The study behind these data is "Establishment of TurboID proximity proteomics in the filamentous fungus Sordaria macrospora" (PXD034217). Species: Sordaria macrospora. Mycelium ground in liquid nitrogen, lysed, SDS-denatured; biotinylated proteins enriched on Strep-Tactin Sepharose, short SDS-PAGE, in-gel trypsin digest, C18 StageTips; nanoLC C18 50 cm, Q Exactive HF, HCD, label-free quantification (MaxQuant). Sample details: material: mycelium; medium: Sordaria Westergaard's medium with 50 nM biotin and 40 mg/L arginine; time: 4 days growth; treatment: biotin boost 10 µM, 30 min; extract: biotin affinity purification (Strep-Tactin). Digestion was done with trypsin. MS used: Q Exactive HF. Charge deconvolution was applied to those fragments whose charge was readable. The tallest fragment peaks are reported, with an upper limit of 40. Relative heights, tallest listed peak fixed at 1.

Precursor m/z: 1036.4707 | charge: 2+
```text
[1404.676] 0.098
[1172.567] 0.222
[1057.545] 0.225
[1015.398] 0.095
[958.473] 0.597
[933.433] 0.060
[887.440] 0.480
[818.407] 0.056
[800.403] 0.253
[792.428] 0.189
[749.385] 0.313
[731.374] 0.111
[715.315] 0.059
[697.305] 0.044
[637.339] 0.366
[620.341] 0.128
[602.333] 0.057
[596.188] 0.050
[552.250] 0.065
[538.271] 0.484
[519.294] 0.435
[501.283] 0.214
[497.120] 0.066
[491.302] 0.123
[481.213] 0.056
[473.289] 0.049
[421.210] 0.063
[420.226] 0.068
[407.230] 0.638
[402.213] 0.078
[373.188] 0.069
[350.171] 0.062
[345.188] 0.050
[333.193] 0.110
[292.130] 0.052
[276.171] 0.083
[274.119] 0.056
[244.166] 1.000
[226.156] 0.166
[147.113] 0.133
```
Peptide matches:
1) KFGSVTEC(+47.98)DVASYVMYPK [very likely]
Theoretical neutral mass: 2070.9278 Da | Bond coverage: 16 of 17 | Protein match: Pyruvate carboxylase (SMACR_05967, A0A8S8ZUM7) | Order taken from the database: K1-F2
Identified fragments: {"147.113": "y1", "226.156": "y2-H2O", "244.166": "y2", "274.119": "internal FGS-H2O", "276.171": "b2", "292.130": "internal FGS", "333.193": "b3", "350.171": "internal SYV", "402.213": "b4-H2O", "407.230": "y3", "420.226": "b4", "421.210": "internal VASY", "481.213": "internal SYVM", "491.302": "a5", "497.120": "internal TEC(+47.98)D", "501.283": "b5-H2O", "519.294": "b5", "538.271": "y4", "602.333": "b6-H2O", "620.341": "b6", "637.339": "y5", "731.374": "b7-H2O", "749.385": "b7", "800.403": "y6", "887.440": "y7", "958.473": "y8", "1015.398": "b9", "1057.545": "y9", "1172.567": "y10"}